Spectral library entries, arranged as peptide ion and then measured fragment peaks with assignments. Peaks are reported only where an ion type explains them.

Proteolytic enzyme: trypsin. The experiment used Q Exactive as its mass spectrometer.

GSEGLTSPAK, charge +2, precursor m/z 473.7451
84.045 81 immonium E-H2O
84.081 999 immonium K-NH3
86.097 551 immonium L/I
101.108 57 immonium K
102.055 204 immonium E
117.066 70 a2
127.051 76 b2-H2O
129.102 820 y1-H2O
130.086 254 y1-NH3
145.061 74 b2
147.113 315 y1
218.150 65 y2
315.203 247 y3
402.235 109 y4
503.283 143 y5
673.388 245 y7
Chance of being right: 99%